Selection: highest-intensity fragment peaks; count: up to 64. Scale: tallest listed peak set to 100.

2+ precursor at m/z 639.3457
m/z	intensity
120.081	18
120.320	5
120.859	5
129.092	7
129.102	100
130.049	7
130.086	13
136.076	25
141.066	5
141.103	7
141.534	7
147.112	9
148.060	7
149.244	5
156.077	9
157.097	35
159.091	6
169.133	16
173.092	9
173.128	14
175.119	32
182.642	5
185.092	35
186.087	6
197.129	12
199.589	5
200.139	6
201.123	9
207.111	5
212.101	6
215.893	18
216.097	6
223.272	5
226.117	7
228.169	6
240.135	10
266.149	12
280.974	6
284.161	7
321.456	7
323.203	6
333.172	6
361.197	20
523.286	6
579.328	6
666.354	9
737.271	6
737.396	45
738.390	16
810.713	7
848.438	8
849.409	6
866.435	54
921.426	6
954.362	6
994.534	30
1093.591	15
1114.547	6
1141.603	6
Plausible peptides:
  SPVKEASYLQR	99%
Molecular formula: C56H92N16O18
Error: -0.5 ppm
Backbone bonds with an ion: 7 of 10
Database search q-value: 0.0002
Observed mass: 1276.677 Da
Order not shown by the fragments: S1-P2, Y8-Q10
Peaks accounted for: {"136.076": "imm Y", "157.097": "a2", "169.133": "int. PV-CO", "175.119": "y1", "185.092": "b2", "197.129": "int. PV", "228.169": "int. VK", "266.149": "b3-H2O", "284.161": "b3", "523.286": "b5-H2O", "579.328": "y4", "666.354": "y5", "737.396": "y6", "849.409": "y7-NH3", "866.435": "y7", "994.534": "y8", "1093.591": "y9"}

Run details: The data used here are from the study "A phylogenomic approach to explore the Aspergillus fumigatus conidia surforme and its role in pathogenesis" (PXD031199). Sample conditions: material: conidial surface peptides (trypsin shaving); medium: potato dextrose agar. enzyme=trypsin. The spectra were recorded on Q Exactive HF.